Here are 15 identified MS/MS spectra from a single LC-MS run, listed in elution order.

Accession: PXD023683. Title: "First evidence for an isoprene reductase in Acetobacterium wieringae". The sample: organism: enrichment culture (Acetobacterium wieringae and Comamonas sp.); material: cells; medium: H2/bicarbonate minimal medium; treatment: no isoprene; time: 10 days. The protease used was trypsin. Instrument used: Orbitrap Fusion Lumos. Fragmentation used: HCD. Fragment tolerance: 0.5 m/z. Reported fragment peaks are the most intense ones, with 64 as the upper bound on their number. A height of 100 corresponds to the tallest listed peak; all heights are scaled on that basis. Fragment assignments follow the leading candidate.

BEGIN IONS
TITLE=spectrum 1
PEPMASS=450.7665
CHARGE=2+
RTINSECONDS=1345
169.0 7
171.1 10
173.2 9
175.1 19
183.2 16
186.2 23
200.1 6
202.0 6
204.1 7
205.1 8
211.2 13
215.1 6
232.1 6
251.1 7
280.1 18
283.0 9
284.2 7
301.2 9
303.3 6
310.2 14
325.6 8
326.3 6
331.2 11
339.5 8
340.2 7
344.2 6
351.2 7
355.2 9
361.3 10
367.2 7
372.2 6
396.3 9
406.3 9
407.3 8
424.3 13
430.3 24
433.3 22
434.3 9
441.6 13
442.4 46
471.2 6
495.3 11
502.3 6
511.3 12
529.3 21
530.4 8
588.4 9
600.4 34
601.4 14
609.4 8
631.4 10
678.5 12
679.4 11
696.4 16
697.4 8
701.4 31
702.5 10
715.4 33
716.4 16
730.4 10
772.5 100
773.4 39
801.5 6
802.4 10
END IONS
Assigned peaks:
b2-NH3+ 169.0
y1+ 175.1
b2+ 186.2
y2-NH3+ 215.1
y2+ 232.1
b3+ 301.2
y3+ 331.2
a4+ 344.2
b4-NH3+ 355.2
b4+ 372.2
y4+ 430.3
b5+ 471.2
y5+ 529.3
y5+ M+1 530.4
y6+ 600.4
y6+ M+1 601.4
y7+ 715.4
y7+ M+1 716.4
y8+ 772.5
y8+ M+1 773.4
Top candidate: KGDAVVVGR
Probability: 0.99
Modifications: none; Calculated mass: 899.5189 Da; Share of listed intensity explained: 45%; Precursor neutral mass: 899.518 Da

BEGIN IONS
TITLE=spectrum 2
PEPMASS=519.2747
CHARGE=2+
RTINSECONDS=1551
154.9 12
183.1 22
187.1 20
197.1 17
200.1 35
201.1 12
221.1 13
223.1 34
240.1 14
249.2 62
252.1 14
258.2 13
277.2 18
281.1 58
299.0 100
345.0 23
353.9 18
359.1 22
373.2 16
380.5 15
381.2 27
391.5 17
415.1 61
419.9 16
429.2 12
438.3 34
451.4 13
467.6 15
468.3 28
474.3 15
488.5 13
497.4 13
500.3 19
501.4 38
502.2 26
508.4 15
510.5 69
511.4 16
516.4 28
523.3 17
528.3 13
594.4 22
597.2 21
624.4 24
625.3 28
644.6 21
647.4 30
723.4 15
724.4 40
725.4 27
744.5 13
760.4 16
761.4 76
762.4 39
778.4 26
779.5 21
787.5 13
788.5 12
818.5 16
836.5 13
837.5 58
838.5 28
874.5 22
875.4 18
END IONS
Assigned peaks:
a2+ 249.2
b2+ 277.2
b3-H2O+ 373.2
parent-H2O++ 510.5
b4+ 528.3
y5+ 647.4
y6-NH3+ 744.5
b6-H2O+ 760.4
y6+ 761.4
y6+ M+1 762.4
b6+ 778.4
y7+ 874.5
Top candidate: YLNHYSIK
Probability: 0.95
Modifications: none; Calculated mass: 1036.5342 Da; Share of listed intensity explained: 24%; Precursor neutral mass: 1036.535 Da

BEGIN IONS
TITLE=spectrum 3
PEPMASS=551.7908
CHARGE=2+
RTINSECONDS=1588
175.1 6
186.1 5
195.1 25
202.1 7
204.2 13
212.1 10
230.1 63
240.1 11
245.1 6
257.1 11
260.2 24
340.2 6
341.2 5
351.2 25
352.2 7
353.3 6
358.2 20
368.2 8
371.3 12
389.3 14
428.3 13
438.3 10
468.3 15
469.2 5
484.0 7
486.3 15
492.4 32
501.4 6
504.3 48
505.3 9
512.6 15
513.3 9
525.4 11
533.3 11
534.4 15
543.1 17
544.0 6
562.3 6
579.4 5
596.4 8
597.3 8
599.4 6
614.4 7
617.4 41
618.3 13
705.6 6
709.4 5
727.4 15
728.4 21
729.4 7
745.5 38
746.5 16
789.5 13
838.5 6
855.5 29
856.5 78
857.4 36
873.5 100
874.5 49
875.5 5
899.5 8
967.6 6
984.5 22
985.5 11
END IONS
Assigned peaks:
a2+ 202.1
b2-H2O+ 212.1
b2+ 230.1
y2+ 260.2
b3-H2O+ 340.2
b3+ 358.2
y3-H2O+ 371.3
y3+ 389.3
b4-H2O+ 468.3
b4+ 486.3
y8-H2O++ 492.4
y8++ 501.4
y4+ 504.3
y4+ M+1 505.3
y5+ 617.4
y5+ M+1 618.3
y6-H2O+ 727.4
y6-NH3+ 728.4
y6-NH3+ M+1 729.4
y6+ 745.5
y6+ M+1 746.5
y7-H2O+ 855.5
y7-NH3+ 856.5
y7-NH3+ M+1 857.4
y7+ 873.5
y7+ M+1 874.5
y8-NH3+ 984.5
y8-NH3+ M+1 985.5
Top candidate: TQQQLDELK
Probability: 0.99
Modifications: none; Calculated mass: 1101.5666 Da; Share of listed intensity explained: 69%; Precursor neutral mass: 1101.567 Da

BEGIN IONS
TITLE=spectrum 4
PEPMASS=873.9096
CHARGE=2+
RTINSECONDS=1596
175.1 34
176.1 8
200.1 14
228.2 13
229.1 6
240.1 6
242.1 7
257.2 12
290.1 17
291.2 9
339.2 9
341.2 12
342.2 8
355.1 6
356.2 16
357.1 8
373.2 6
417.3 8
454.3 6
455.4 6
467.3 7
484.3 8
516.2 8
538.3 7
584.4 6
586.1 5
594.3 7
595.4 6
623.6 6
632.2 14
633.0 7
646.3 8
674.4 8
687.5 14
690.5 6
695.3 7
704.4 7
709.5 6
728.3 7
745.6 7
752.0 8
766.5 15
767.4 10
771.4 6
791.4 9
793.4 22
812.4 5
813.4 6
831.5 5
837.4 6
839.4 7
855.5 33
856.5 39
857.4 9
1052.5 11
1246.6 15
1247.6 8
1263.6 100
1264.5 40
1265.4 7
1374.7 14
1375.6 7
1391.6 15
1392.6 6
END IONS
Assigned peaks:
y1+ 175.1
a2+ 200.1
b2+ 228.2
b3-NH3+ 339.2
b3+ 356.2
b4-NH3+ 467.3
b4+ 484.3
y5+ 594.3
y12++ 632.2
y13-H2O++ 687.5
y7+ 766.5
y10+ or b10+ 1052.5
y12-NH3+ 1246.6
y12-NH3+ M+1 1247.6
y12+ 1263.6
y12+ M+1 1264.5
y13-NH3+ 1374.7
y13-NH3+ M+1 1375.6
y13+ 1391.6
y13+ M+1 1392.6
Top candidate: NLQQPNGNDATGTFNR
Probability: 0.99
Modifications: none; Calculated mass: 1745.8081 Da; Share of listed intensity explained: 48%; Precursor neutral mass: 1745.805 Da

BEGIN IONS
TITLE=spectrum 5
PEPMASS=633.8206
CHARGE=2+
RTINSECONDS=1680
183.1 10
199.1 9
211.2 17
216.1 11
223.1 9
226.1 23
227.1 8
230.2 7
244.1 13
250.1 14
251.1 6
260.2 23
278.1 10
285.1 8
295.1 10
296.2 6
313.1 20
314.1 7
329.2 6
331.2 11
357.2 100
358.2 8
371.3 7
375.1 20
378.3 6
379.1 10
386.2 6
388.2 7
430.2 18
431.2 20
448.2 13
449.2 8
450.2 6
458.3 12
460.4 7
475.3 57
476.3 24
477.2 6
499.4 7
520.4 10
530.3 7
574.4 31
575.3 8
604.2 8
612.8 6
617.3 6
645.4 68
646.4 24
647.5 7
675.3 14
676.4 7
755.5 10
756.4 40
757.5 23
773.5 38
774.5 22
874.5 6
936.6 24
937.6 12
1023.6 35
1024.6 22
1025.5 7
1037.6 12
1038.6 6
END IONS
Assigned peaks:
a2+ 216.1
b2-H2O+ 226.1
b2+ 244.1
y2+ 260.2
b3-H2O+ 313.1
b3+ 331.2
y3-NH3+ 371.3
y7-H2O++ 378.3
y3+ 388.2
y4-NH3+ 458.3
y4+ 475.3
y5+ 574.4
y5+ M+1 575.3
b5-H2O+ 604.2
y6+ 645.4
y6+ M+1 646.4
b6-H2O+ 675.3
y7-H2O+ 755.5
y7-NH3+ 756.4
y7-NH3+ M+1 757.5
y7+ 773.5
y7+ M+1 774.5
y8+ 936.6
y8+ M+1 937.6
y9+ 1023.6
y9+ M+1 1024.6
Top candidate: ENSYQAVSQLK
Probability: 0.99
Modifications: none; Calculated mass: 1265.6252 Da; Share of listed intensity explained: 56%; Precursor neutral mass: 1265.627 Da

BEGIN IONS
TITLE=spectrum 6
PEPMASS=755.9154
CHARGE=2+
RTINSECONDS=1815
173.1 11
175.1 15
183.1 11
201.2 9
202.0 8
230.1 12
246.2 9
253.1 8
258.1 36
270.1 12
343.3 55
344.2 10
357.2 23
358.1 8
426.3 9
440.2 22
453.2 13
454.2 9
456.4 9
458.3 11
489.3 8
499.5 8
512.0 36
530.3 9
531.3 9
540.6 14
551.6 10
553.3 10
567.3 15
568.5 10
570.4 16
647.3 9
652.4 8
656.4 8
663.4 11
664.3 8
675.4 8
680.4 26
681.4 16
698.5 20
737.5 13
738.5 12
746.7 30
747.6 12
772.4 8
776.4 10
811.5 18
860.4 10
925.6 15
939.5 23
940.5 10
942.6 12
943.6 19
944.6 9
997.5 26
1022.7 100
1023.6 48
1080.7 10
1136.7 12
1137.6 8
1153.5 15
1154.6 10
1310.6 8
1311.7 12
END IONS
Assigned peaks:
a2+ 173.1
b2-H2O+ 183.1
b2+ 201.2
y2+ 246.2
b3-H2O+ 270.1
y3+ 343.3
b4-H2O+ 357.2
y4+ 456.4
b5+ 489.3
y9++ 512.0
y5+ 570.4
y6-H2O+ 680.4
y6+ 698.5
parent-H2O++ 746.7
y7+ 811.5
y8+ 925.6
y9+ 1022.7
y9+ M+1 1023.6
y10+ 1136.7
y10+ M+1 1137.6
y12+ 1310.6
Top candidate: LSSSNPNLQNIPVK
Probability: 0.99
Modifications: none; Calculated mass: 1509.8151 Da; Share of listed intensity explained: 48%; Precursor neutral mass: 1509.816 Da

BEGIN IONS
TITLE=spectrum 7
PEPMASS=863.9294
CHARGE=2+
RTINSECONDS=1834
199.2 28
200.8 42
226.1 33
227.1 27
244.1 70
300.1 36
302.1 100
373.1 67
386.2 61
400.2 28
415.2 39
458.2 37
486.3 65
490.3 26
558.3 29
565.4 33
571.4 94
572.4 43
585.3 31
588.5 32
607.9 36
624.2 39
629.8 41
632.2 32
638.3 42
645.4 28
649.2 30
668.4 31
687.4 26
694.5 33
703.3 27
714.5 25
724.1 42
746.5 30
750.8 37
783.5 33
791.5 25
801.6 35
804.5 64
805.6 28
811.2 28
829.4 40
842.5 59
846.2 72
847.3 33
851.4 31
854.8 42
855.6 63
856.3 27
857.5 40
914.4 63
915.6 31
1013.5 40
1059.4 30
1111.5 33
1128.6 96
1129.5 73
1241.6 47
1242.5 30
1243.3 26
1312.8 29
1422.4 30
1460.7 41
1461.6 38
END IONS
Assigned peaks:
b3+ 300.1
b4+ 415.2
a5+ or y8++ 458.2
b5+ 486.3
y5+ 571.4
y5+ M+1 572.4
y13++ or b7+ 714.5
parent-H2O++ 854.8
y8+ 914.4
y8+ M+1 915.6
y9+ 1013.5
y10+ 1128.6
y10+ M+1 1129.5
y11+ 1241.6
y11+ M+1 1242.5
y12+ 1312.8
Top candidate: IADDAIDVDNNPEVVK
Probability: 0.90
Modifications: none; Calculated mass: 1725.8421 Da; Share of listed intensity explained: 30%; Precursor neutral mass: 1725.844 Da

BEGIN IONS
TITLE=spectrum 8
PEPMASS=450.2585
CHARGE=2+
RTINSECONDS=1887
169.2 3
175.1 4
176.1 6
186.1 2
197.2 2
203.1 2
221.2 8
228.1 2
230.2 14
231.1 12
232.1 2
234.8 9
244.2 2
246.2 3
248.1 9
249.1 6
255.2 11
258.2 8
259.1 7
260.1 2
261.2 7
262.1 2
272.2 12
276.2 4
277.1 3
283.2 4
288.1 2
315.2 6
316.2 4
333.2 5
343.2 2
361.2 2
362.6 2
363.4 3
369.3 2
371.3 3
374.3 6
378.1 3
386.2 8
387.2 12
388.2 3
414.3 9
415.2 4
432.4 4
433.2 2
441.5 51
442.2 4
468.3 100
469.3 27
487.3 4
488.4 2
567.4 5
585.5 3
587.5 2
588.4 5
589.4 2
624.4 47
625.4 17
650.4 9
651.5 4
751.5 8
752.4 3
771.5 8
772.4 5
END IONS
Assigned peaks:
y1+ 175.1
y4++ 234.8
a2+ 248.1
y2-NH3+ 255.2
b2-H2O+ 258.2
y2+ 272.2
b2+ 276.2
b3-H2O+ 315.2
b3+ 333.2
y3+ 371.3
b4-H2O+ 414.3
b4+ 432.4
b4+ M+1 433.2
parent-H2O++ 441.5
y4+ 468.3
y4+ M+1 469.3
y5+ 567.4
y6+ 624.4
y6+ M+1 625.4
y7+ 771.5
y7+ M+1 772.4
Top candidate: QFGVPVPR
Probability: 0.99
Modifications: none; Calculated mass: 898.5025 Da; Share of listed intensity explained: 65%; Precursor neutral mass: 898.502 Da

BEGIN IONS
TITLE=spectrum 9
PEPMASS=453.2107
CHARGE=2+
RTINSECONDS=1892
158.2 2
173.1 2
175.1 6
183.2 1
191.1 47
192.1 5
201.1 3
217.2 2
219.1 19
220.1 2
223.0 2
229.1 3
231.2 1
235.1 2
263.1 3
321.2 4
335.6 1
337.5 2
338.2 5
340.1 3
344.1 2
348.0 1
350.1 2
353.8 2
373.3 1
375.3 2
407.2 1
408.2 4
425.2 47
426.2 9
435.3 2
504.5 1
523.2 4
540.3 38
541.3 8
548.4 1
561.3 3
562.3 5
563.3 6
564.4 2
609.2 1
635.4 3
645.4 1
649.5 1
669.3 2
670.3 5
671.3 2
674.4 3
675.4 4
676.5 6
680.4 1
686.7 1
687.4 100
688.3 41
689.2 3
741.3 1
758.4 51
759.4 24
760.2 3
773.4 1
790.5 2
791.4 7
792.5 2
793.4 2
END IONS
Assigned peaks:
y1+ 175.1
a2+ 191.1
b2-H2O+ 201.1
b2+ 219.1
y2-NH3+ 321.2
y3-NH3+ 408.2
y3+ 425.2
y3+ M+1 426.2
y4-NH3+ 523.2
y4+ 540.3
y4+ M+1 541.3
y5-H2O+ 669.3
y5-NH3+ 670.3
y5-NH3+ M+1 671.3
y5+ 687.4
y5+ M+1 688.3
y6+ 758.4
y6+ M+1 759.4
Top candidate: FAFDSYR
Probability: 0.99
Modifications: none; Calculated mass: 904.4079 Da; Share of listed intensity explained: 79%; Precursor neutral mass: 904.407 Da

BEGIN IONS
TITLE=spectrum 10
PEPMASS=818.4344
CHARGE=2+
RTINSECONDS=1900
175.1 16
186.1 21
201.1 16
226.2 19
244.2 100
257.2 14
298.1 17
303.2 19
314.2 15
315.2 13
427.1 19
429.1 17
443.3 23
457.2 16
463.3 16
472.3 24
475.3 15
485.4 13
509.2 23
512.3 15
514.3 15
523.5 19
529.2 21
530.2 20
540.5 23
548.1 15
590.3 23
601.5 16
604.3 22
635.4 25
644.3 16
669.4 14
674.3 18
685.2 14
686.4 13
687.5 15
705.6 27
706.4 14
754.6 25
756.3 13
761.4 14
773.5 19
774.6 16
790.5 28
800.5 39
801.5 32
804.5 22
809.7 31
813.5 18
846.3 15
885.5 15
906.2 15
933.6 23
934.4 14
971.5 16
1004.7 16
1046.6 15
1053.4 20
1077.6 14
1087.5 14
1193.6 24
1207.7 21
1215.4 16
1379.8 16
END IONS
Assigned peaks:
b3+ 257.2
b4+ 314.2
b5+ 443.3
y4+ 475.3
b6+ 590.3
y5+ 604.3
y13++ 754.6
y7+ 804.5
parent-H2O++ 809.7
y8+ 933.6
y8+ M+1 934.4
y9+ 1046.6
y10+ 1193.6
y12+ 1379.8
Top candidate: AGKGEFIEVTEQSLK
Probability: 0.99
Modifications: none; Calculated mass: 1634.8516 Da; Share of listed intensity explained: 22%; Precursor neutral mass: 1634.854 Da

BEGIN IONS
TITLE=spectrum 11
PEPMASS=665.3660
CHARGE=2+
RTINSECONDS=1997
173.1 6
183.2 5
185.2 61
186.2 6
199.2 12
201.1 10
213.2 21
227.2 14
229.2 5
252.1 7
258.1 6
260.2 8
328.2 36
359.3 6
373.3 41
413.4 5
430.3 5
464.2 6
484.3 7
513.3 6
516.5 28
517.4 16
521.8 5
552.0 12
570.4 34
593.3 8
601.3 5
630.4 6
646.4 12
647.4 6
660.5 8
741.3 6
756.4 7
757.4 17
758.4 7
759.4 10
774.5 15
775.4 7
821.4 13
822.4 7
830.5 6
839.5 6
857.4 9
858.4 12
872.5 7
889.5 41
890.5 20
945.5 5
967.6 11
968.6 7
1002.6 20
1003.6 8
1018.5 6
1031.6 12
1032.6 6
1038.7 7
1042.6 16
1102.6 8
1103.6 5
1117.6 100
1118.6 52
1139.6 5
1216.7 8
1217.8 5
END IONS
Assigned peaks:
a2+ 185.2
b2+ 213.2
y2+ 260.2
b3+ 328.2
y3+ 359.3
y4+ 430.3
y5+ 517.4
y6+ 646.4
y6+ M+1 647.4
y7-H2O+ 756.4
y7-NH3+ 757.4
y7-NH3+ M+1 758.4
y7+ 774.5
y7+ M+1 775.4
y8+ 889.5
y8+ M+1 890.5
y9+ 1002.6
y9+ M+1 1003.6
a10+ 1042.6
y10+ 1117.6
y10+ M+1 1118.6
y11+ 1216.7
y11+ M+1 1217.8
Top candidate: LVDLDQESAVLK
Probability: 0.99
Modifications: none; Calculated mass: 1328.7187 Da; Share of listed intensity explained: 56%; Precursor neutral mass: 1328.717 Da

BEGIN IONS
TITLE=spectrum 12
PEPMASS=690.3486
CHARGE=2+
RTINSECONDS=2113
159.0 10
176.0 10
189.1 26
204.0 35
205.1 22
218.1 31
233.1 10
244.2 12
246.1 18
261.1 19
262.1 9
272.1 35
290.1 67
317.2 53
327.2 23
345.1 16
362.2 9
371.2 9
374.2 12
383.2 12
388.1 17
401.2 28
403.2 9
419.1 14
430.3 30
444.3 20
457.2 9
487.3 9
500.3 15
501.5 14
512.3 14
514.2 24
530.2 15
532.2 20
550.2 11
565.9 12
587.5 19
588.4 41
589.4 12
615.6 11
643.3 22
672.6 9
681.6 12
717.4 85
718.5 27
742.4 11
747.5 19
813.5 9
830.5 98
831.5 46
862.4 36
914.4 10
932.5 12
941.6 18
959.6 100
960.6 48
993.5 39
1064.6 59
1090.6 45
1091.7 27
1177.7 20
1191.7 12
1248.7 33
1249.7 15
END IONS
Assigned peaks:
b2+ 189.1
y2+ 218.1
b3-H2O+ 272.1
b3+ 290.1
y3+ 317.2
b4-H2O+ 403.2
y4+ 430.3
b5-H2O+ 532.2
b5+ 550.2
y6+ 588.4
y6+ M+1 589.4
parent-H2O++ 681.6
y7+ 717.4
y7+ M+1 718.5
y8-NH3+ 813.5
y8+ 830.5
y8+ M+1 831.5
b9-H2O+ 932.5
y9-H2O+ 941.6
y9+ 959.6
y9+ M+1 960.6
y10+ 1090.6
y10+ M+1 1091.7
y11+ 1191.7
y12+ 1248.7
y12+ M+1 1249.7
Top candidate: MGTMEIESALVAK
Probability: 0.99
Modifications: none; Calculated mass: 1378.6836 Da; Share of listed intensity explained: 58%; Precursor neutral mass: 1378.683 Da

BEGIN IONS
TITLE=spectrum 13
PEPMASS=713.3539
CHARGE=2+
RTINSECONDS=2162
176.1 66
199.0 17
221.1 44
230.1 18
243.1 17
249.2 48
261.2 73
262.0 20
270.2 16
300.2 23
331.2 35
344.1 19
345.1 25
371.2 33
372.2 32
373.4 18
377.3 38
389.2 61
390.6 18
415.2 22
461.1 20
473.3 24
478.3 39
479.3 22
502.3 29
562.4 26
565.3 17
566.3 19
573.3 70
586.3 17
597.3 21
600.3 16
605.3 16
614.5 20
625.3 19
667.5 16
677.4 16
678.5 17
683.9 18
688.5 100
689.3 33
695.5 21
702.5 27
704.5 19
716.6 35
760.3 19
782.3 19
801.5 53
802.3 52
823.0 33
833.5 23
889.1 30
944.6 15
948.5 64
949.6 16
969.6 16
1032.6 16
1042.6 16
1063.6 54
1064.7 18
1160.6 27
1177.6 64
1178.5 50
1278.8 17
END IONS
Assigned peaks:
a2+ 221.1
y2-H2O+ 243.1
b2+ 249.2
y2+ 261.2
b3-H2O+ 345.1
y3-H2O+ 371.2
y3+ 389.2
b4+ 478.3
y4+ 502.3
y5+ 573.3
a5+ 597.3
b5+ 625.3
y6+ 688.5
y6+ M+1 689.3
parent-H2O++ 704.5
y7+ 801.5
y8+ 948.5
y8+ M+1 949.6
y9+ 1063.6
y9+ M+1 1064.7
y10-NH3+ 1160.6
y10+ 1177.6
y10+ M+1 1178.5
y11+ 1278.8
Top candidate: FTNDFIDAIQNK
Probability: 0.99
Modifications: none; Calculated mass: 1424.6936 Da; Share of listed intensity explained: 52%; Precursor neutral mass: 1424.693 Da

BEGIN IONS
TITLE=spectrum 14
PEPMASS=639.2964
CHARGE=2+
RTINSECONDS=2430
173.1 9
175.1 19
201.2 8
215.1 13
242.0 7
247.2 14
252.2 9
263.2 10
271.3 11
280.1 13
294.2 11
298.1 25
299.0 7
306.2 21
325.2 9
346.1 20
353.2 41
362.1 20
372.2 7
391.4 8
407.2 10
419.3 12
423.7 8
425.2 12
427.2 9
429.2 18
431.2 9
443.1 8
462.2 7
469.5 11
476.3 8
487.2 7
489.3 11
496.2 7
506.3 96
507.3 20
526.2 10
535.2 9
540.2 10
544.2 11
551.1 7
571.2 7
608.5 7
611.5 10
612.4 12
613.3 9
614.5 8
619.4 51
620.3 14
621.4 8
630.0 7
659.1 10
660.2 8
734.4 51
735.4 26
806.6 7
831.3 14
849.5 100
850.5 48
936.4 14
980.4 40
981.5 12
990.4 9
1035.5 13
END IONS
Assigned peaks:
y1+ 175.1
b3-H2O+ 280.1
b3+ 298.1
y2+ 306.2
y3+ 419.3
b4+ 429.2
y4-NH3+ 489.3
y4+ 506.3
y4+ M+1 507.3
b5-H2O+ 526.2
b5+ 544.2
y5+ 619.4
y5+ M+1 620.3
b6+ 659.1
y6+ 734.4
y6+ M+1 735.4
a8+ or y7-H2O+ 831.3
y7+ 849.5
y7+ M+1 850.5
y8+ 980.4
y8+ M+1 981.5
Top candidate: [-17.0265]-QSVMDDISLMR
Probability: 0.99
Modifications: cyclisation to pyroglutamate on the N-terminus; Calculated mass: 1276.5792 Da; Share of listed intensity explained: 58%; Precursor neutral mass: 1276.578 Da

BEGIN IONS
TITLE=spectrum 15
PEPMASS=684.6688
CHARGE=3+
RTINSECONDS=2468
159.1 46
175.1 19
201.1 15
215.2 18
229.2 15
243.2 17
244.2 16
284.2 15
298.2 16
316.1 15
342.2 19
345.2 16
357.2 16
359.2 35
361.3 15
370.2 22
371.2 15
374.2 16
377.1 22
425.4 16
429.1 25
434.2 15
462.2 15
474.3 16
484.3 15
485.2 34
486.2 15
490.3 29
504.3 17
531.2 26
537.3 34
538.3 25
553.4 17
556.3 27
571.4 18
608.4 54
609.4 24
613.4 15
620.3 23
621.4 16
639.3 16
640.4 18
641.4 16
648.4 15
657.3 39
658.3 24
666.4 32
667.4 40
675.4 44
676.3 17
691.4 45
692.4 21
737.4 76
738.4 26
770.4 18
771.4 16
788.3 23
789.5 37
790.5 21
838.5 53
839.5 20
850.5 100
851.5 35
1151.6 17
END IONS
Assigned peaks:
y1+ 175.1
y2-NH3+ 229.2
b3+ 345.2
y3-NH3+ 357.2
y3+ 374.2
y4+ 537.3
y5+ 608.4
y5+ M+1 609.4
b6-H2O+ 657.3
y6+ 737.4
y6+ M+1 738.4
b7-H2O+ 770.4
b7+ 788.3
y7+ 850.5
y7+ M+1 851.5
y10+ 1151.6
Top candidate: ESQSNEIIDSVIEAYQAR
Probability: 0.99
Modifications: none; Calculated mass: 2050.9807 Da; Share of listed intensity explained: 33%; Precursor neutral mass: 2050.985 Da